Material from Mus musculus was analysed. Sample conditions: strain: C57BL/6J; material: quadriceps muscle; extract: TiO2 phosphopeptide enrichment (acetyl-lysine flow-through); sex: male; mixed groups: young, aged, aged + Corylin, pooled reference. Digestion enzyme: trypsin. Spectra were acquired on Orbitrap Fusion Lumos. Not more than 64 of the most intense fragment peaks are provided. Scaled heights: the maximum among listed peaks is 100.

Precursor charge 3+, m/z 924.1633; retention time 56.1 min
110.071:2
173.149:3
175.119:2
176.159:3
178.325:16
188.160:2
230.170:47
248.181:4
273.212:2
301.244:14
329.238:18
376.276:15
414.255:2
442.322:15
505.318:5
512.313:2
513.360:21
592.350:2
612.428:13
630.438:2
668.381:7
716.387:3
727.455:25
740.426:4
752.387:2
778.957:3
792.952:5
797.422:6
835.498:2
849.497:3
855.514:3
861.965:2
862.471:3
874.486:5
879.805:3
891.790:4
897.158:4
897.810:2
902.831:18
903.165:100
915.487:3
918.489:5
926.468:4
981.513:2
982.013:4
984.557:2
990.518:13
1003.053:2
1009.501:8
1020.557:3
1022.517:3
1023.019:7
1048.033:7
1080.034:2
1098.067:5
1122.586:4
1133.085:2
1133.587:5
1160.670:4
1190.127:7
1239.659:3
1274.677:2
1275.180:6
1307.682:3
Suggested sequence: (+229.16)-VLAVN(+0.98)QENEK(+229.16)LM(+15.99)EEYEK(+229.16) (almost certain, 98%)
Chemical formula: C113[13C]12H203N24[15N]3O40S; Calculated monoisotopic mass: 2769.4715 Da; Intensity explained: 55%; Cleavages seen: 14 of 16; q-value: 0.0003; Organism: Mus musculus; Order not fixed by the main ion series: N8-K10
Assigned peaks:
230.170 intact tag
301.244 a1+
329.238 b1+
376.276 y1+
442.322 b2+
505.318 y2+
513.360 b3+
612.428 b4+
668.381 y3+
727.455 b5+
792.952 b10++
797.422 y4+
849.497 b11++
855.514 b6+
902.831 parent-CH4SO+++
918.489 parent-NH3+++
926.468 y5+
984.557 b7+
990.518 y12-CH4SO++
1009.501 y6-CH4SO+
1022.517 y12++
1023.019 y12++ iso1
1048.033 y13-CH4SO++
1080.034 y13++
1122.586 y7-CH4SO+
1133.587 b15++